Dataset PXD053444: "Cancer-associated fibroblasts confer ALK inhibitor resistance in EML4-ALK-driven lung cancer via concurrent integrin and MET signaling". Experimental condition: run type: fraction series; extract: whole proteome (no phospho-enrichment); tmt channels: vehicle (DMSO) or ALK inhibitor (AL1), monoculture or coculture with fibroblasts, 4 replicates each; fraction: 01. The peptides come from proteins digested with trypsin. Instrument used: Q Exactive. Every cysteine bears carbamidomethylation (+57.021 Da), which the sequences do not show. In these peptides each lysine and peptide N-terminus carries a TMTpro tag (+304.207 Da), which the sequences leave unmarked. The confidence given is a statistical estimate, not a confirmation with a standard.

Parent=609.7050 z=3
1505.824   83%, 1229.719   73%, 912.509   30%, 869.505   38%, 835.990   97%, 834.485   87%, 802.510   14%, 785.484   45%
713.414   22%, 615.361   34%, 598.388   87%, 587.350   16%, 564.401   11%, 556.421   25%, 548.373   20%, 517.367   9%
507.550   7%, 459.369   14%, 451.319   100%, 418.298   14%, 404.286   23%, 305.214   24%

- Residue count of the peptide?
  Residue count: 10.

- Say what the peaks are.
  whole tag at 305.214, b1 at 418.298, y1 at 451.319, b2 at 517.367, y2 at 598.388, b8++ at 615.361, y3 at 713.414, b4-NH3 at 785.484, b4 at 802.510, y5 at 912.509, b8 at 1229.719

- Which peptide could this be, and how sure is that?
  LVREIAQDFK (confidence 0.99)

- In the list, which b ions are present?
  b1, b2, b4 and b8.

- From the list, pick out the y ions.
  y1, y2, y3 and y5.

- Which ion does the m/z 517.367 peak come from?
  The ion observed at m/z 517.367 is b2. It represents the first 2 residues (LV), charge 1+.